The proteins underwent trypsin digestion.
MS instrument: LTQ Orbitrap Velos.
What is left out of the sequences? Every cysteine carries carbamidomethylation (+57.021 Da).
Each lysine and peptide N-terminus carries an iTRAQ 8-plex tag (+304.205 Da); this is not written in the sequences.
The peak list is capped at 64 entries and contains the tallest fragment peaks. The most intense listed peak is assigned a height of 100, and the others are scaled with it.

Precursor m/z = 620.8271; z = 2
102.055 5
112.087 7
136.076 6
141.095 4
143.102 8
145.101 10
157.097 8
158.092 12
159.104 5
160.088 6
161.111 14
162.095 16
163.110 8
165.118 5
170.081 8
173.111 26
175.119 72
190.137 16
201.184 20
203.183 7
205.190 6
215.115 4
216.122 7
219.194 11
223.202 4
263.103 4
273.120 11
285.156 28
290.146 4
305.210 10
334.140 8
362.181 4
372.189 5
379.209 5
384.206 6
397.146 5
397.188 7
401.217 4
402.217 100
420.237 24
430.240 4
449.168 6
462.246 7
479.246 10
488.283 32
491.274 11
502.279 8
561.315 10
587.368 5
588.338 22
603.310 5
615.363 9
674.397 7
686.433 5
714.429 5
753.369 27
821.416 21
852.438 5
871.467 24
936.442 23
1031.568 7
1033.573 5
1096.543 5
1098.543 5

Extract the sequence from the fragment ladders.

The 2+ precursor at m/z 620.8271 corresponds to a neutral mass of 1239.640 Da.

From the C-terminus, the y series, with water plus one proton (19.018) as its origin:
y1 175.119: +156.101 = R
y2 290.146: +115.027 = D
y4 488.283: +198.137 = a gap consistent with V + V
y5 603.310: +115.027 = D
y7 821.416: +218.106 = a gap that could be A + F
Taking the last y ion from MH+ leaves 419.23 = D with the terminal +304.21

b series, N-terminal residue first, counted from a proton (1.007):
b1 420.237: +419.230 = D with the terminal +304.21
b2 491.274: +71.037 = A
b4 753.369: +262.095 = a gap that could be D + F, or M + M
b5 852.438: +99.069 = V
MH+ minus water minus the last b ion: 370.20 = a stretch of undetermined residues

From b 491.274, y 603.310 and the neutral mass: 147.07 = F
From b 852.438, y 290.146 and the neutral mass: 99.07 = V

DAFDVVDR, calculated mass 1239.640 Da, is the peptide that was matched.

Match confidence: almost certain
Annotated peaks:
* 112.087 = imm(R-NH3)
* 158.092 = y_1-NH3
* 175.119 = y_1
* 273.120 = y_2-NH3
* 290.146 = y_2
* 305.210 = tag ion
* 334.140 = internal AFD
* 372.189 = y_3-NH3
* 420.237 = b_1
* 488.283 = y_4
* 491.274 = b_2
* 603.310 = y_5
* 753.369 = b_4
* 821.416 = y_7
* 852.438 = b_5